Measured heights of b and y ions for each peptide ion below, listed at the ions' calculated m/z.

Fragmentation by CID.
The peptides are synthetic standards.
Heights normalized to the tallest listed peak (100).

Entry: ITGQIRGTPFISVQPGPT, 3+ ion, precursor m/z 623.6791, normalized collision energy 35
[215.1390]=1 (b2)
[217.1183]=10 (y2)
[272.1605]=1 (b3)
[274.1397]=1 (y3)
[335.2057]=1 (b6^2)
[371.1925]=39 (y4)
[400.2191]=1 (b4)
[414.2403]=3 (b8^2)
[462.7667]=1 (b9^2)
[499.2511]=2 (y5)
[513.3031]=3 (b5)
[536.3009]=7 (b10^2)
[592.8430]=17 (b11^2)
[598.3195]=5 (y6)
[636.3589]=2 (b12^2)
[669.4042]=2 (b6)
[678.8671]=1 (y13^2)
[685.3515]=8 (y7)
[685.8932]=8 (b13^2)
[726.4257]=2 (b7)
[749.9225]=100 (b14^2)
[798.4356]=4 (y8)
[798.4489]=4 (b15^2)
[799.4385]=3 (y15^2)
[826.9596]=41 (b16^2)
[827.4734]=41 (b8)
[827.9492]=13 (y16^2)
[875.4860]=9 (b17^2)
[878.4730]=2 (y17^2)
[924.5261]=1 (b9)
[945.5040]=1 (y9)
[1042.5568]=2 (y10)
[1071.5946]=2 (b10)
[1143.6045]=1 (y11)
[1184.6786]=1 (b11)
[1200.6259]=1 (y12)
[1271.7107]=1 (b12)
[1370.7791]=1 (b13)

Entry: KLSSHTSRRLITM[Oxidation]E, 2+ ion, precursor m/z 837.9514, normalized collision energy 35
[295.0958]=1 (y2)
[329.2183]=2 (b3)
[371.1981]=1 (b7^2)
[396.1435]=9 (y3)
[416.2504]=1 (b4)
[509.2276]=5 (y4)
[511.2766]=2 (y8^2)
[527.2993]=11 (b9^2)
[553.3093]=8 (b5)
[561.8004]=7 (y9^2)
[583.8412]=16 (b10^2)
[622.3116]=4 (y5)
[630.3299]=5 (y10^2)
[640.3833]=21 (b11^2)
[654.3569]=3 (b6)
[673.8459]=13 (y11^2)
[690.9072]=23 (b12^2)
[717.3619]=18 (y12^2)
[741.3890]=85 (b7)
[764.4249]=96 (b13^2)
[773.9039]=100 (y13^2)
[778.4128]=17 (y6)
[897.4901]=16 (b8)
[934.5139]=1 (y7)
[1021.5459]=6 (y8)
[1053.5912]=8 (b9)
[1122.5936]=4 (y9)
[1166.6753]=1 (b10)
[1259.6525]=1 (y10)
[1279.7593]=1 (b11)
[1346.6846]=1 (y11)
[1546.8007]=1 (y13)

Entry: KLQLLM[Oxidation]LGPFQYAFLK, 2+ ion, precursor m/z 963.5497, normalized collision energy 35
[370.2449]=2 (b3)
[407.2653]=8 (y3)
[457.2806]=1 (b8^2)
[478.3024]=6 (y4)
[483.3289]=6 (b4)
[507.2764]=2 (y8^2)
[535.7871]=1 (y9^2)
[579.3412]=5 (b10^2)
[592.3292]=1 (y10^2)
[596.4130]=20 (b5)
[641.3657]=11 (y5)
[643.3705]=1 (b11^2)
[665.8469]=1 (y11^2)
[722.3889]=1 (y12^2)
[724.9022]=3 (b12^2)
[743.4484]=12 (b6)
[760.4207]=6 (b13^2)
[769.4243]=8 (y6)
[833.9549]=13 (b14^2)
[842.9602]=4 (y14^2)
[856.5325]=35 (b7)
[890.4969]=8 (b15^2)
[899.5022]=14 (y15^2)
[913.5540]=24 (b8)
[916.4927]=3 (y7)
[1010.6067]=1 (b9)
[1013.5455]=43 (y8)
[1070.5669]=100 (y9)
[1157.6752]=7 (b10)
[1183.6510]=44 (y10)
[1285.7336]=7 (b11)
[1330.6864]=41 (y11)
[1443.7705]=19 (y12)
[1448.7970]=8 (b12)
[1519.8341]=13 (b13)
[1556.8545]=12 (y13)
[1666.9026]=9 (b14)
[1684.9131]=4 (y14)
[1779.9866]=6 (b15)
[1797.9972]=2 (y15)

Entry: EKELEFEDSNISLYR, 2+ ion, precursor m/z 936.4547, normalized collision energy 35
[338.1823]=7 (y2)
[387.1874]=10 (b3)
[451.2664]=8 (y3)
[453.2162]=1 (b7^2)
[484.2458]=1 (y8^2)
[500.2715]=6 (b4)
[538.2984]=44 (y4)
[554.2457]=1 (b9^2)
[611.2672]=14 (b10^2)
[629.3141]=11 (b5)
[651.3824]=10 (y5)
[711.3252]=1 (b12^2)
[743.3646]=1 (y12^2)
[765.4254]=13 (y6)
[767.8672]=1 (b13^2)
[776.3825]=8 (b6)
[807.8859]=1 (y13^2)
[849.3989]=1 (b14^2)
[852.4574]=64 (y7)
[871.9334]=26 (y14^2)
[905.4251]=13 (b7)
[967.4843]=51 (y8)
[1020.4520]=23 (b8)
[1096.5270]=56 (y9)
[1107.4840]=3 (b9)
[1221.5270]=3 (b10)
[1243.5953]=100 (y10)
[1334.6111]=16 (b11)
[1372.6379]=42 (y11)
[1421.6431]=4 (b12)
[1485.7220]=26 (y12)
[1534.7272]=6 (b13)
[1614.7646]=17 (y13)
[1697.7905]=6 (b14)

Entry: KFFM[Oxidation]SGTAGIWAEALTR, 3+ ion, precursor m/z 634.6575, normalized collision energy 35
[195.1290]=1 (y3^2)
[212.1232]=1 (b3^2)
[276.1666]=35 (y2)
[276.1707]=35 (b2)
[295.1689]=1 (y5^2)
[329.1569]=2 (b5^2)
[357.6676]=2 (b6^2)
[389.2507]=29 (y3)
[408.1915]=2 (b7^2)
[423.2391]=2 (b3)
[423.7271]=47 (y7^2)
[443.7100]=4 (b8^2)
[460.2878]=29 (y4)
[472.2207]=7 (b9^2)
[480.2691]=7 (y8^2)
[508.7798]=5 (y9^2)
[528.7628]=52 (b10^2)
[544.2984]=5 (y10^2)
[570.2745]=12 (b4)
[589.3304]=66 (y5)
[594.8222]=7 (y11^2)
[621.8024]=78 (b11^2)
[657.3065]=57 (b5)
[657.3210]=57 (b12^2)
[660.3675]=60 (y6)
[666.8489]=10 (y13^2)
[714.3279]=2 (b6)
[721.8423]=44 (b13^2)
[740.3666]=8 (y14^2)
[757.3608]=56 (b14^2)
[813.9009]=100 (y15^2)
[813.9029]=100 (b15^2)
[815.3756]=16 (b7)
[846.4468]=83 (y7)
[864.4267]=41 (b16^2)
[886.4128]=12 (b8)
[887.4351]=7 (y16^2)
[943.4342]=16 (b9)
[959.5309]=2 (y8)
[1016.5524]=3 (y9)
[1056.5183]=33 (b10)
[1087.5895]=1 (y10)
[1188.6372]=1 (y11)
[1242.5975]=2 (b11)
[1245.6586]=1 (y12)
[1313.6348]=1 (b12)
[1513.7144]=1 (b14)

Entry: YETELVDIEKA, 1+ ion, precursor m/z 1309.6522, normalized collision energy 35
[394.1609]=5 (b3)
[460.2766]=20 (y4)
[523.2035]=12 (b4)
[575.3035]=81 (y5)
[636.2875]=38 (b5)
[674.3719]=29 (y6)
[735.3560]=41 (b6)
[787.4560]=47 (y7)
[850.3829]=100 (b7)
[916.4986]=15 (y8)
[963.4670]=79 (b8)
[1017.5463]=82 (y9)
[1092.5095]=83 (b9)
[1146.5889]=5 (y10)
[1220.6045]=31 (b10)

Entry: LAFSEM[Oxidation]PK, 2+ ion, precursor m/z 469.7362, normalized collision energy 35
[147.1128]=1 (y1)
[185.1284]=26 (b2)
[244.1656]=3 (y2)
[304.1414]=1 (y5^2)
[332.1969]=7 (b3)
[377.6756]=31 (y6^2)
[391.2010]=4 (y3)
[413.1942]=1 (y7^2)
[419.2289]=5 (b4)
[520.2436]=9 (y4)
[548.2715]=1 (b5)
[607.2756]=25 (y5)
[695.3069]=3 (b6)
[754.3440]=100 (y6)
[792.3597]=1 (b7)
[825.3811]=7 (y7)

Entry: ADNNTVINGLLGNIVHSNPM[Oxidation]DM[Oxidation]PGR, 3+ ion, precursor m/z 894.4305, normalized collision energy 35
[296.1314]=1 (y5^2)
[301.1143]=1 (b3)
[329.1932]=2 (y3)
[369.6491]=3 (y6^2)
[415.1572]=5 (b4)
[418.1755]=4 (y7^2)
[475.1969]=2 (y8^2)
[476.2286]=11 (y4)
[516.2049]=10 (b5)
[518.7130]=1 (y9^2)
[587.2424]=9 (y10^2)
[591.2555]=3 (y5)
[615.2733]=12 (b6)
[636.7766]=8 (y11^2)
[693.3187]=7 (y12^2)
[728.3574]=5 (b7)
[738.2909]=2 (y6)
[750.3401]=9 (y13^2)
[778.8508]=62 (y14^2)
[823.4365]=4 (b16^2)
[835.3437]=51 (y7)
[835.3929]=51 (y15^2)
[842.4003]=6 (b8)
[899.4218]=1 (b9)
[923.9739]=5 (b18^2)
[949.3866]=4 (y8)
[972.5003]=1 (b19^2)
[977.4671]=100 (y18^2)
[1012.5058]=5 (b10)
[1036.4187]=11 (y9)
[1103.5315]=8 (b21^2)
[1125.5898]=20 (b11)
[1182.6113]=8 (b12)
[1225.5756]=1 (b23^2)
[1254.0863]=1 (b24^2)
[1272.5460]=2 (y11)
[1296.6543]=1 (b13)
[1409.7383]=1 (b14)
[1499.6730]=1 (y13)
[1508.8068]=1 (b15)
[1556.6945]=1 (y14)
[1846.9406]=1 (b18)

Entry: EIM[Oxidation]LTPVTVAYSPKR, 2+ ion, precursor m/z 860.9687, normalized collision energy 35
[243.1339]=1 (b2)
[303.2139]=1 (y2)
[390.1693]=5 (b3)
[400.2667]=2 (y3)
[461.2613]=1 (y8^2)
[487.2987]=7 (y4)
[503.2534]=2 (b4)
[559.3218]=4 (y10^2)
[604.3011]=9 (b5)
[609.8457]=2 (y11^2)
[650.3621]=6 (y5)
[666.3877]=2 (y12^2)
[701.3538]=2 (b6)
[721.3992]=11 (y6)
[739.9054]=8 (y13^2)
[796.4474]=5 (y14^2)
[800.4222]=2 (b7)
[820.4676]=10 (y7)
[901.4699]=1 (b8)
[921.5153]=8 (y8)
[1000.5383]=1 (b9)
[1020.5837]=2 (y9)
[1071.5754]=1 (b10)
[1117.6365]=100 (y10)
[1218.6841]=14 (y11)
[1234.6388]=2 (b11)
[1321.6708]=1 (b12)
[1331.7682]=6 (y12)
[1418.7236]=1 (b13)
[1478.8036]=1 (y13)
[1546.8186]=1 (b14)
[1591.8876]=1 (y14)

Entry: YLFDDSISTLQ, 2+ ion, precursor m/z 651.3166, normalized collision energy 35
[260.1605]=3 (y2)
[277.1547]=5 (b2)
[361.2082]=7 (y3)
[424.2231]=23 (b3)
[448.2402]=34 (y4)
[539.2500]=13 (b4)
[561.3243]=22 (y5)
[654.2770]=10 (b5)
[741.3090]=22 (b6)
[763.3832]=5 (y7)
[854.3931]=100 (b7)
[878.4102]=5 (y8)
[941.4251]=19 (b8)
[1025.4786]=8 (y9)
[1042.4728]=18 (b9)
[1138.5626]=19 (y10)
[1155.5569]=70 (b10)

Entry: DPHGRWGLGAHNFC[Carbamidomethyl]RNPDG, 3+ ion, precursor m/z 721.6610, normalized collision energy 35
[204.0873]=1 (b4^2)
[213.0870]=2 (b2)
[282.1379]=1 (b5^2)
[288.1190]=11 (y3)
[350.1459]=3 (b3)
[375.1775]=1 (b6^2)
[402.1619]=4 (y4)
[407.1674]=1 (b4)
[433.1847]=1 (y7^2)
[460.2303]=2 (b8^2)
[488.7410]=1 (b9^2)
[490.2061]=3 (y8^2)
[524.2596]=4 (b10^2)
[558.7356]=33 (y9^2)
[563.2685]=3 (b5)
[592.7891]=51 (b11^2)
[594.2542]=10 (y10^2)
[622.7649]=11 (y11^2)
[649.8105]=22 (b12^2)
[679.3069]=9 (y12^2)
[707.8177]=8 (y13^2)
[718.2937]=1 (y6)
[723.3447]=1 (b13^2)
[749.3478]=1 (b6)
[800.8573]=6 (y14^2)
[803.3600]=7 (b14^2)
[806.3693]=3 (b7)
[865.3621]=39 (y7)
[878.9079]=3 (y15^2)
[881.4106]=36 (b15^2)
[907.4186]=100 (y16^2)
[919.4533]=4 (b8)
[938.4321]=31 (b16^2)
[975.9481]=21 (y17^2)
[976.4748]=21 (b9)
[979.4050]=55 (y8)
[1024.4745]=1 (y18^2)
[1044.4719]=1 (b18^2)
[1047.5118]=15 (b10)
[1116.4640]=8 (y9)
[1184.5708]=2 (b11)
[1187.5011]=1 (y10)
[1244.5226]=3 (y11)
[1357.6066]=1 (y12)
[1414.6281]=1 (y13)
[1600.7074]=1 (y14)